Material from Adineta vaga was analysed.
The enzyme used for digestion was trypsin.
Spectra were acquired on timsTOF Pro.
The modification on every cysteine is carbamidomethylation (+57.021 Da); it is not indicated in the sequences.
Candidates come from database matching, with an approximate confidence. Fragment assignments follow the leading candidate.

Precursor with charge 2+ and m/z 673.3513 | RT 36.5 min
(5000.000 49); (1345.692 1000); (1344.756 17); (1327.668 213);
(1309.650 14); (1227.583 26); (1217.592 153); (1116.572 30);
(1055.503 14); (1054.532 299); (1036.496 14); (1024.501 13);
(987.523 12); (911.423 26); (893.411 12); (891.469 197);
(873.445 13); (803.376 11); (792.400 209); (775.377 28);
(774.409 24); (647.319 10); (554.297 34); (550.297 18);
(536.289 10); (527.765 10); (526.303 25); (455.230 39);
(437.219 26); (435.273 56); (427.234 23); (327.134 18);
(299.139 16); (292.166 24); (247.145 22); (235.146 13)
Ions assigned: y3 435.273, y4 550.297, y6 792.400, y7 891.469, y8 1054.532, y8++ 527.765, y9 1217.592, b2 292.166, b3 455.230, b4 554.297, b7 911.423, b8 1024.501, y5-NH3 647.319, y6-NH3 775.377, b3-H2O 437.219, b4-H2O 536.289, b7-H2O 893.411, a3 427.234, a4 526.303, p 1345.692, int(YY-CO) 299.139, int(YY) 327.134
ID: KYYVQNDIFR (0.99)
Mods: none
Precursor error: +4.0 ppm
Intensity explained: 83%
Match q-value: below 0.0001
Observed mass: 1344.688 Da
Residues the ladder does not order: Q5-N6, F9-R10